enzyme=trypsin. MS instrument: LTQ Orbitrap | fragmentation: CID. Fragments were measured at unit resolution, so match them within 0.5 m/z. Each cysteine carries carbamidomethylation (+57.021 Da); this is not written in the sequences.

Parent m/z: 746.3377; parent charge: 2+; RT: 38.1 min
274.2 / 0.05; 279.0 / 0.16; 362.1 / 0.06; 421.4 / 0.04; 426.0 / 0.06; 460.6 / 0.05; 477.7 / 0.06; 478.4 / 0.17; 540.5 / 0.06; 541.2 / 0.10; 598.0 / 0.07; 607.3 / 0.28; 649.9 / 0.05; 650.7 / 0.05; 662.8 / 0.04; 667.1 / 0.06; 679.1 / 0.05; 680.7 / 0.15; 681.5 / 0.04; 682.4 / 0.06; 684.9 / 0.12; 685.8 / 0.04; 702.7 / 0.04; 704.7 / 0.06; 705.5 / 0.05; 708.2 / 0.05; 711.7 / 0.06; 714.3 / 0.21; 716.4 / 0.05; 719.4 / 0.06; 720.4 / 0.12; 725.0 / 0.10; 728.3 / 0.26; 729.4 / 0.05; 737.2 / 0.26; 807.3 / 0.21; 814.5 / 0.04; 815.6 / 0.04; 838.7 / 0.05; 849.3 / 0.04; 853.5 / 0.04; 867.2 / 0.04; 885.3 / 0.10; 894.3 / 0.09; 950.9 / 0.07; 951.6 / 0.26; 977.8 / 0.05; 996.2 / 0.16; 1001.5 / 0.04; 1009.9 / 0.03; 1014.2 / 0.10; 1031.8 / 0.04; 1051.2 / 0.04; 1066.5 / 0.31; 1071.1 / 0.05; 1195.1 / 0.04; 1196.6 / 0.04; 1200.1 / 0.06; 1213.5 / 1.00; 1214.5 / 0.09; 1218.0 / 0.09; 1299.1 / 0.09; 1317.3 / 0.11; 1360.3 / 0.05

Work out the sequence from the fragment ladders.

The precursor at m/z 746.3377, charge 2+, has a neutral mass of 1490.661 Da.

Here is the y series, read from the C-terminus and starting from water plus a proton (19.018):
y2 274.2: +255.2 = a gap, perhaps R + V
y4 478.4: +204.2 = a gap, perhaps F + G, or G + M(+15.99)
y5 607.3: +128.9 = E
y6 720.4: +113.1 = L/I
y7 807.3: +86.9 = S
y8 894.3: +87.0 = S
y9 951.6: +57.3 = G
y10 1066.5: +114.9 = D
y11 1213.5: +147.0 = F
End of the y ladder to MH+: 278.2 = a gap, perhaps D + Y, or F + M, or M + M(+15.99)

Starting from a proton (1.007), the b series reads from the N-terminus:
b2 279.0: +278.0 = a gap, perhaps D + Y, or F + M, or M + M(+15.99)
b3 426.0: +147.0 = F
b4 541.2: +115.2 = D
b5 598.0: +56.8 = G
b 885.3: +287.3 = a gap, perhaps M + R, or T + W
b 1014.2: +128.9 = E
b 1317.3: +303.1 = a gap, perhaps F + R, or M(+15.99) + R
Remainder from the last b ion to MH+ minus water: 156.4 = R

b 1317.3 plus y 274.2 differs from the neutral mass plus two protons by 98.8 = V

The steps fix [278.0]FDGSSLE[204.2]VR, where a mass stands for residues that they leave open. L = Leu or Ile.

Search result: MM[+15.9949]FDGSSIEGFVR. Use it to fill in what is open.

278.0: MM[+15.9949], 278.076 by calculation
204.2: GF, 204.090 by calculation
Peptide mass: 1490.653 Da (calculated).

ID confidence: probable
Peak identities: y(2) (274.2), b(2) (279.0), b(3) (426.0), y(4) (478.4), b(4) (541.2), b(5) (598.0), y(5) (607.3), b(6)-H2O (667.1), y(12)^2 (680.7), y(6) (720.4), prec-H2O^2 (737.2), y(7) (807.3), b(8)-H2O (867.2), b(8) (885.3), y(8) (894.3), y(9) (951.6), b(9)-H2O (996.2), b(9) (1014.2), y(10) (1066.5), y(11)-NH3 (1196.6), y(11) (1213.5), y(11) M+1 (1214.5), b(12) (1317.3)